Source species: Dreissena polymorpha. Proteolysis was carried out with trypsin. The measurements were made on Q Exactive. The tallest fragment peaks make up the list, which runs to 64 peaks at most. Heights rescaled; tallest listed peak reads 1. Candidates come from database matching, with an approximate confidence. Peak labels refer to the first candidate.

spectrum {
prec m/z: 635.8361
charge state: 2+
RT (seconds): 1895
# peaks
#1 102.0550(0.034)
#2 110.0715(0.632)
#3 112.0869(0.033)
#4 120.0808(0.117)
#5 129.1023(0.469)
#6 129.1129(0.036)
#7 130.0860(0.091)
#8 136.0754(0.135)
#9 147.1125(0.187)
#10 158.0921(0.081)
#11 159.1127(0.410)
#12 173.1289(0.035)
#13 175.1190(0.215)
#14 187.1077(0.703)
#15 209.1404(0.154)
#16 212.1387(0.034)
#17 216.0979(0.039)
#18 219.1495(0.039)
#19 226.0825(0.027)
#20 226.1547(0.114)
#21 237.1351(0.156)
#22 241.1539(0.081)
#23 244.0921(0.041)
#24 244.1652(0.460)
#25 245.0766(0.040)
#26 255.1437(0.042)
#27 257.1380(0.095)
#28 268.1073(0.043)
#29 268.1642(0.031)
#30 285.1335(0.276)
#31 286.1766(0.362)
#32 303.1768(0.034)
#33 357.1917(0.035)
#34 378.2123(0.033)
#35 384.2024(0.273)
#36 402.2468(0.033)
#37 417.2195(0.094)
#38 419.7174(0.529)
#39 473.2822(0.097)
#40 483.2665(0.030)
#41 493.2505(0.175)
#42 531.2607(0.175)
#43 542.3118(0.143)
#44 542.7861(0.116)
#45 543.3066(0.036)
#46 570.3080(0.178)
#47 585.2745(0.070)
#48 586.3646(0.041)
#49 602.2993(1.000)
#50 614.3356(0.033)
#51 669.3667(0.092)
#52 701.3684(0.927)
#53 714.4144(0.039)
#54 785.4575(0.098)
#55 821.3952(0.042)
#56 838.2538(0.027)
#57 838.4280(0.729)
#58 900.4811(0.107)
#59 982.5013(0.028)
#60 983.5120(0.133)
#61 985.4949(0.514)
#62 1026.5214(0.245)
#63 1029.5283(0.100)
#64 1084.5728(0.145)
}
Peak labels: y_1+ (175.1190); y_3+ (303.1768); y_5+ (417.2195); y_6+ (531.2607); y_7+ (602.2993); y_8+ (701.3684); y_9+ (838.4280); y_9++ (419.7174); y_10+ (985.4949); y_10++ (493.2505); y_11+ (1084.5728); y_11++ (542.7861); b_2+ (187.1077); b_3+ (286.1766); b_5+ (570.3080); b_6+ (669.3667); y_1-NH3+ (158.0921); y_7-NH3+ (585.2745); y_9-NH3+ (821.3952); b_3-H2O+ (268.1642); a_2+ (159.1127); a_5+ (542.3118); HV-CO internal (209.1404); HV internal (237.1351); FH-CO internal (257.1380); FH internal (285.1335); VFH internal (384.2024); Imm-H (110.0715); Imm-R-NH3 (112.0869); Imm-F (120.0808); Imm-R (129.1129)
Top candidate: SVVFHVANGGAGR
Match probability: 0.99
Theoretical neutral mass: 1269.6578 Da; Precursor error: -0.1 ppm; Cleavages seen: 9 of 12; Source protein: Superoxide dismutase copper/zinc binding domain-containing protein (DPMN_165304, A0A9D4EWW4); Location: 884-896; Observed mass: 1269.658 Da
Another precursor seems to contribute: NEEDAQLAVQR/2 at m/z 636.81, with b_2+ (244.0921); y_3+ (402.2468); y_4+ (473.2822); y_5+ (586.3646); y_7+ (785.4575); y_9+ (1029.5283)